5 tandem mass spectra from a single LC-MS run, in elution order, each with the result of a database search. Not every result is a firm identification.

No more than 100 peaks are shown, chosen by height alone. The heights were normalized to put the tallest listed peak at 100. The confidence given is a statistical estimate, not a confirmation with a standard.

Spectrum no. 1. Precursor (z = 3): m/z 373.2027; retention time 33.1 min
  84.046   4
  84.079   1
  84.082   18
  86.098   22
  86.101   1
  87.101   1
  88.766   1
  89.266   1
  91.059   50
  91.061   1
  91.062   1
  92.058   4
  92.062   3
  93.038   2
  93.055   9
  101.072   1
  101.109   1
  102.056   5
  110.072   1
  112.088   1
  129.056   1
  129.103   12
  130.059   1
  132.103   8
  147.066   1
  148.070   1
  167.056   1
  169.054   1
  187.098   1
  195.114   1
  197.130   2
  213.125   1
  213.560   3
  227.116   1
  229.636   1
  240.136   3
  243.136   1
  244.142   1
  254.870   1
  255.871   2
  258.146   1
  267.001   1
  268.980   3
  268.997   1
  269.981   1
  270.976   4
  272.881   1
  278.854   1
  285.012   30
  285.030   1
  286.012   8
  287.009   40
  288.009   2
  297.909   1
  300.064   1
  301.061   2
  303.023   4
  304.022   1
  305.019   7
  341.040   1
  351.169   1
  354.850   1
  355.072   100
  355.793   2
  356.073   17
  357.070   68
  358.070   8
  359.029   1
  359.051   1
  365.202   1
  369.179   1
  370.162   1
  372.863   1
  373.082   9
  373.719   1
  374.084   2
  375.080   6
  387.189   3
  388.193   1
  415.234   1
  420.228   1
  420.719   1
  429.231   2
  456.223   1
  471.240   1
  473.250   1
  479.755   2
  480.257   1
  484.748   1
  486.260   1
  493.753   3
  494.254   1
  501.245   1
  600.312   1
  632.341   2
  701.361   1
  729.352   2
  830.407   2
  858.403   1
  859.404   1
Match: KEEVSRQEL (90%)
PTMs: none; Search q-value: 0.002; Organism: Homo sapiens
Annotated peaks:
- 84.046: imm. E-H2O
- 84.082: imm. K-NH3
- 86.098: imm. L/I
- 87.101: imm. L/I M+1
- 101.072: imm. Q
- 101.109: a1
- 102.056: imm. E
- 112.088: imm. R-NH3
- 132.103: y1
- 240.136: b2-H2O
- 243.136: y2-H2O
- 258.146: b2
- 365.202: b6^2
- 369.179: b3-H2O
- 370.162: b3-NH3
- 387.189: b3
- 388.193: b3 M+1
- 420.228: b7-H2O^2
- 420.719: b7-NH3^2
- 429.231: b7^2
- 484.748: b8-H2O^2
- 486.260: b4
- 493.753: b8^2
- 494.254: b8^2 M+1
- 632.341: y5

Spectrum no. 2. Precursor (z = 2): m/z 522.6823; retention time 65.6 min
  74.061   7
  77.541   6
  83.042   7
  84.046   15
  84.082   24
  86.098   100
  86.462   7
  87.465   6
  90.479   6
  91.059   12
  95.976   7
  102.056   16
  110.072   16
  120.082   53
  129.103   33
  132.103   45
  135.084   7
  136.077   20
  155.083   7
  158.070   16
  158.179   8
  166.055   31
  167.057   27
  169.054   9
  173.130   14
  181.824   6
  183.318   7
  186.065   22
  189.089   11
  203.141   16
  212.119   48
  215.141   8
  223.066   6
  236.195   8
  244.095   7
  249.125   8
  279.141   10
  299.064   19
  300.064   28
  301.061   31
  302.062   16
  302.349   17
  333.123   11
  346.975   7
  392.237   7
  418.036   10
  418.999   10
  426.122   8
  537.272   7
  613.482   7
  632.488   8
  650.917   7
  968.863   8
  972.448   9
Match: no confident match

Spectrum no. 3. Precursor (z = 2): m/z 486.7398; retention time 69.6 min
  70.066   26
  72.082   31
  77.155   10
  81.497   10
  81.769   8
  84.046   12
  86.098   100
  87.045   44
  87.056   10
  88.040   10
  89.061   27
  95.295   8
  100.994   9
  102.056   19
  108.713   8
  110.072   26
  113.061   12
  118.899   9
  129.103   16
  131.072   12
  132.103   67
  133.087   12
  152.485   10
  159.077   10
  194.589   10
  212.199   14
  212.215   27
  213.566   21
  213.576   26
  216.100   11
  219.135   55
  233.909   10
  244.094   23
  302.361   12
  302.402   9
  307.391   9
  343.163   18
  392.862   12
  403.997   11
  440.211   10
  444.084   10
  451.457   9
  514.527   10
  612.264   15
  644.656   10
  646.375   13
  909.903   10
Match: NEVGPDAASL (85%)
PTMs: none; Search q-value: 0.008; Organism: Homo sapiens
Annotated peaks:
- 70.066: imm. P
- 72.082: imm. V
- 84.046: imm. E-H2O
- 86.098: imm. L/I
- 87.056: a1
- 88.040: imm. D
- 102.056: imm. E
- 132.103: y1
- 159.077: internal AS
- 216.100: a2
- 219.135: y2
- 244.094: b2
- 343.163: b3
- 612.264: b6

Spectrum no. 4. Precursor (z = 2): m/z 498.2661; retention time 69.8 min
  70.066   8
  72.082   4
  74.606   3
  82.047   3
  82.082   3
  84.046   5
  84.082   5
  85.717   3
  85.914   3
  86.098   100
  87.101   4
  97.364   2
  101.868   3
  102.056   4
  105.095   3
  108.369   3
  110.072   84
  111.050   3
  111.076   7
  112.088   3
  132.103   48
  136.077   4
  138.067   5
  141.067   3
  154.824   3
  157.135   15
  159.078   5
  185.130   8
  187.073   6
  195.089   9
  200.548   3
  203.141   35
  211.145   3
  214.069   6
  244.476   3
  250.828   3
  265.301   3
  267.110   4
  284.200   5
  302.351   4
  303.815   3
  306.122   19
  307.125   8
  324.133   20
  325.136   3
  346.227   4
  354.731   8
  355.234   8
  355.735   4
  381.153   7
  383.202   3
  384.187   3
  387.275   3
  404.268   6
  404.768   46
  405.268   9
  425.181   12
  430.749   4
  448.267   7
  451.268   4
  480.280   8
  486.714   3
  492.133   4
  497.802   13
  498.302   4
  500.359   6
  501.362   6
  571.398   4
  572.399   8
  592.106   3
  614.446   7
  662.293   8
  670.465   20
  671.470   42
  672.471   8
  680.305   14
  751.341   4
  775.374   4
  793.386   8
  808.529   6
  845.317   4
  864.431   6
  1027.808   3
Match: GEHTPSALAI (95%)
PTMs: none; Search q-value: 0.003; Organism: Homo sapiens
Annotated peaks:
- 70.066: imm. P
- 84.046: imm. E-H2O
- 86.098: imm. L/I
- 87.101: imm. L/I M+1
- 102.056: imm. E
- 110.072: imm. H
- 111.076: imm. H M+1
- 132.103: y1
- 159.078: a2
- 185.130: y2-H2O
- 187.073: b2
- 203.141: y2
- 267.110: internal EH
- 306.122: b3-H2O
- 307.125: b3-H2O M+1
- 324.133: b3
- 325.136: b3 M+1
- 425.181: b4
- 662.293: b7-H2O
- 680.305: b7
- 775.374: b8-H2O
- 793.386: b8
- 864.431: b9

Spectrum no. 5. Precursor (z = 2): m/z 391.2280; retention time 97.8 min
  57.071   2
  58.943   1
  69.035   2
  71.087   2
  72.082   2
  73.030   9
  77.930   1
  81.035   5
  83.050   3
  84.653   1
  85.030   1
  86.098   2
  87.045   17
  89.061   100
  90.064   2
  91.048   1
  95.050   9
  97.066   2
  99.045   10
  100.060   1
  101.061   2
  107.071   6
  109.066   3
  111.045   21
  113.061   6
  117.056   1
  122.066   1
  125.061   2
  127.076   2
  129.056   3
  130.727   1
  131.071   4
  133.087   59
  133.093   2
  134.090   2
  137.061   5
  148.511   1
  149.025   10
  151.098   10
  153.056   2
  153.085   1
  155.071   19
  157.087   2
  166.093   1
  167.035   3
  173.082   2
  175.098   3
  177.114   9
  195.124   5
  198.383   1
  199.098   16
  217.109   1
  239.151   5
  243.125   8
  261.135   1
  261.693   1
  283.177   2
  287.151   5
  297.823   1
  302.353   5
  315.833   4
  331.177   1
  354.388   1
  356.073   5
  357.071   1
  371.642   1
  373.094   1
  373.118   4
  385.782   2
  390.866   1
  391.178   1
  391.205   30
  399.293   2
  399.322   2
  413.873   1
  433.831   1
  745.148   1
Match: no peptide assigned

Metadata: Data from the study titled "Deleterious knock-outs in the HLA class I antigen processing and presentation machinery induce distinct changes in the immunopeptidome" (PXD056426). The biological source of the sample is Homo sapiens. Sample details: strain: HAP1; material: cultured cells; extract: HLA class I immunopeptides (W6/32 immunoprecipitation). The peptides were measured without protease digestion. The instrument in this experiment was Q Exactive HF; ions were fragmented by HCD.